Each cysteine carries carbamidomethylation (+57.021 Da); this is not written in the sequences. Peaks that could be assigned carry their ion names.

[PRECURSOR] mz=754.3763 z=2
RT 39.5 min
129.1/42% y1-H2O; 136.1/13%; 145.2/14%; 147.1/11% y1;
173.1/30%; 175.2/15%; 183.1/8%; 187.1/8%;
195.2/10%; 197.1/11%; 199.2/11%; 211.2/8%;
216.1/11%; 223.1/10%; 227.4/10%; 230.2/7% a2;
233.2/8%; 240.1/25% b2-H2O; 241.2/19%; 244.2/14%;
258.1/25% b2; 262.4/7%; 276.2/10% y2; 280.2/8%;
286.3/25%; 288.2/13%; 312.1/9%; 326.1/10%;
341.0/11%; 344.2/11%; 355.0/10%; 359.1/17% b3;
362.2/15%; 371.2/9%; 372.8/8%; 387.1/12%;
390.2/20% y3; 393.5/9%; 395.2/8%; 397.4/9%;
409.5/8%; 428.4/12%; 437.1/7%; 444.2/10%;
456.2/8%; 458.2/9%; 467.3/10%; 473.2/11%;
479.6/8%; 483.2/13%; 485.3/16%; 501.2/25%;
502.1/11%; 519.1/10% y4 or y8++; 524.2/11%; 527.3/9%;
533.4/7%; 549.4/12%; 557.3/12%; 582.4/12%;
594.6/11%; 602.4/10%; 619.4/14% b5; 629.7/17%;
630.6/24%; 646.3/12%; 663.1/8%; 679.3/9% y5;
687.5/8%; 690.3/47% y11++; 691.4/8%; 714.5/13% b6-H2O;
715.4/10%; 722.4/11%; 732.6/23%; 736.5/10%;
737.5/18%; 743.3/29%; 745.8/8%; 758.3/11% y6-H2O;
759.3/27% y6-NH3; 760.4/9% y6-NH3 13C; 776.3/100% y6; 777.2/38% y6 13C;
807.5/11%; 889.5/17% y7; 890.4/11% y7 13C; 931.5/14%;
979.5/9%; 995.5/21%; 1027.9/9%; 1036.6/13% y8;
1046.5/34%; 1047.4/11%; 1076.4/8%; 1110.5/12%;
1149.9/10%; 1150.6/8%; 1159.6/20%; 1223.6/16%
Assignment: KETLFIPCENEK (prob. 99%)
PTMs: only the fixed ones
Chemical formula: C66H106N16O22S
Intensity explained: 33%
Organism: Homo sapiens
Precursor neutral mass: 1506.738 Da
Order not fixed by the main ion series: C8-E9

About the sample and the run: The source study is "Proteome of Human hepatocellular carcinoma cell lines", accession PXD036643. Species: Homo sapiens. Sample details: run type: fraction series; strain: HCCLM3; material: cultured cells; health: hepatocellular carcinoma; medium: DMEM with 10% fetal bovine serum; extract: whole-cell lysate tryptic peptides, high-pH reversed-phase fractionated; fraction: 2. The protease here was trypsin. Acquisition: HCD on Q Exactive HF. Low-resolution MS/MS; allow 0.5 m/z on fragment masses.